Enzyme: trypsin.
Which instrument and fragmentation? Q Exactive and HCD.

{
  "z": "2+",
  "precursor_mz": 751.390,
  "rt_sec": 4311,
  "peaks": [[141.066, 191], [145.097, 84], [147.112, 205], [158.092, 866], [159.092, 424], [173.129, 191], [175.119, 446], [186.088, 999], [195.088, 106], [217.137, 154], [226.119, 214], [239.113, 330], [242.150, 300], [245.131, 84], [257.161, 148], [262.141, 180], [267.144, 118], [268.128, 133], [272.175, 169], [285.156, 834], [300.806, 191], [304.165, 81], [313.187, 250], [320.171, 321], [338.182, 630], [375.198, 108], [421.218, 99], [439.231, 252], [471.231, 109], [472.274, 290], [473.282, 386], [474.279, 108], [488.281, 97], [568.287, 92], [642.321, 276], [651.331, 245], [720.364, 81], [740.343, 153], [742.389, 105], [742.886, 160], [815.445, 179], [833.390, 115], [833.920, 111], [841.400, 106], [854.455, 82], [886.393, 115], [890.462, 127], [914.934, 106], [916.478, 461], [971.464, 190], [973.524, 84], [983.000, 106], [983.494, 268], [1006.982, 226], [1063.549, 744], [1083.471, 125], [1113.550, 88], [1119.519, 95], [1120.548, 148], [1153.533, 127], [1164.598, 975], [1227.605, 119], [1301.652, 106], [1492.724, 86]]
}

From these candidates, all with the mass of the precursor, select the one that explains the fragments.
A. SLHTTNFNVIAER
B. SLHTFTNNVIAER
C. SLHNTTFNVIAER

Best fit: B
A count of matched b and y ions gives 10 for A, 12 for B and 8 for C.

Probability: 99%
Peak assignments: 1164.598 y10+; 158.092 y1-NH3+; 1063.549 y9+; 338.182 b3+; 916.478 y8+; 175.119 y1+; 239.113 internal-HT; 320.171 b3-H2O+; 642.321 y11-H2O++; 439.231 b4+; 651.331 y11++; 173.129 a2+; 815.445 y7+; 742.886 precursor-NH3++; 375.198 y3+; 1301.652 y11+; 742.389 precursor-H2O++; 421.218 b4-H2O+; 488.281 y4+; 568.287 b5-H2O+; 304.165 y2+